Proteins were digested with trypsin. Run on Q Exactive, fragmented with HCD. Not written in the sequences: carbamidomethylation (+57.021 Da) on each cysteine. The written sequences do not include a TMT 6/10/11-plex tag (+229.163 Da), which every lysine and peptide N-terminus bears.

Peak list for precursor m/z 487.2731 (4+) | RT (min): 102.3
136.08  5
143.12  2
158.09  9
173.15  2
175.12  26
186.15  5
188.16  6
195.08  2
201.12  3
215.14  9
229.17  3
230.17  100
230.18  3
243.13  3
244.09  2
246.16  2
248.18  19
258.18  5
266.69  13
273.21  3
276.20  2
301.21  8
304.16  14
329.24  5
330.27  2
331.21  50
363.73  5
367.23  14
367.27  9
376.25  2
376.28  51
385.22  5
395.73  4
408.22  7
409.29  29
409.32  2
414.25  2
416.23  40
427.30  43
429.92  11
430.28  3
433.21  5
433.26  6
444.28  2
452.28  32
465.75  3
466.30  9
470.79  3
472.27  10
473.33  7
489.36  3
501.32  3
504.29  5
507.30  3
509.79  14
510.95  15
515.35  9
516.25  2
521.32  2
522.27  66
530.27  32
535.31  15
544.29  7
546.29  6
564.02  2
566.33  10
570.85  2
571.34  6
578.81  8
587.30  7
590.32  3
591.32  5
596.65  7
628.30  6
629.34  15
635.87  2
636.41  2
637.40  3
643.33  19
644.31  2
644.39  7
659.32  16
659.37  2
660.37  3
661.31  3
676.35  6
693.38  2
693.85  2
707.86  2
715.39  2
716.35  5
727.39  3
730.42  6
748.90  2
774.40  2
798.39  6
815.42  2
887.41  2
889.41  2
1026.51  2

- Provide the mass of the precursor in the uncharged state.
  1945.063 Da, i.e. (m/z − 1.00728) × 4.

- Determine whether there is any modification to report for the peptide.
  No, none to report.

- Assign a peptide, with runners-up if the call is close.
  ADQDRLDLEERK, high

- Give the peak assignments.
  y1 +K	376.28
y2 2+ +R	266.69
y3 2+ +E	331.21
y4 2+ +E	395.73
y5 2+ +L	452.28
y6 2+ +D	509.79
y7 2+ +L	566.33
y8 3+ +R	429.92
y10 3+ +QD	510.95
b1 +A	301.21
b2 +D	416.23
b3 +Q	544.29
b4 +D	659.32
b5 +R	815.42
b5 2+	408.22
b7 2+ +LD	522.27
b8 2+ +L	578.81
b9 2+ +E	643.33
b10 2+ +E	707.86
y2-NH3	515.35
y2-NH3 2+	258.18
y8-NH3 2+	635.87
y9-NH3 2+	693.38
b5-NH3	798.39
b7-NH3	1026.51
a1	273.21
int. LE-CO	215.14
int. LE	243.13
int. DQ	244.09
int. DRL	385.22
whole tag	230.17

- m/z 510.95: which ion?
  Peak m/z 510.95 -> y10 3+: the last 10 residues (QDRLDLEERK), charge 3+.